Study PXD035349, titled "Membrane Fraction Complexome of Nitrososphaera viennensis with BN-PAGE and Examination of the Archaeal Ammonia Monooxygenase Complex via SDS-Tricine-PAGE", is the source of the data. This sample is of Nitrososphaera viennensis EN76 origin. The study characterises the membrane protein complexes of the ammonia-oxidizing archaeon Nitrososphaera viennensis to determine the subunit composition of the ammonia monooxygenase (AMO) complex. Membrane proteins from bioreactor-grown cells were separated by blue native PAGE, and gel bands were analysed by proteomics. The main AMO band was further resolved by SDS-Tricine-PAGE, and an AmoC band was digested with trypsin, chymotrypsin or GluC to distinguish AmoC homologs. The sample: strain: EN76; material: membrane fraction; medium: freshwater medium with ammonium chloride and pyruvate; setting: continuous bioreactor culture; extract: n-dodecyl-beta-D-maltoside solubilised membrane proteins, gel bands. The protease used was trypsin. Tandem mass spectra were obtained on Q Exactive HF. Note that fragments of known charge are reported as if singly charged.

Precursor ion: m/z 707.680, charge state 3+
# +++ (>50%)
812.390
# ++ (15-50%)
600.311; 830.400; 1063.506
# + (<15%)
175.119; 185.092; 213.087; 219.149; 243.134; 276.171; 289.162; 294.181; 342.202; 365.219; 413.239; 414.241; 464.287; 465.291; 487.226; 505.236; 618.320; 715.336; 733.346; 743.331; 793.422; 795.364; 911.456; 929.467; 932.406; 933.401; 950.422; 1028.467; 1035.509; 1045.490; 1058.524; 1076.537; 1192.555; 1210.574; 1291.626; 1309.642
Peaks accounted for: 175.119 y1 +R | 289.162 y2 +N | 505.236 y4 +TD | 618.320 y5 +I | 715.336 y6 +D[Dehydrated] | 812.390 y7 +P | 911.456 y8 +V | 1058.524 y9 +F | 276.171 b2 +FK | 950.422 b9 | 1063.506 b10 +I | 1210.574 b11 +F | 1309.642 b12 +V | 487.226 y4-H2O | 600.311 y5-H2O | 795.364 y7-NH3 | 932.406 b9-H2O | 933.401 b9-NH3 | 1045.490 b10-H2O | 1192.555 b11-H2O | 1291.626 b12-H2O | 1035.509 a10
Candidate peptides: {"FKETGDNTGIFVPD[Dehydrated]ITDNR": "55%", "FKETGDNTGIFVPDIT[Dehydrated]DNR": "15%", "FKETGDNTGIFVPDITD[Dehydrated]NR": "10%"}
Source protein: Uncharacterized protein (NVIE_016740, A0A060HS03)
Residues: 385-403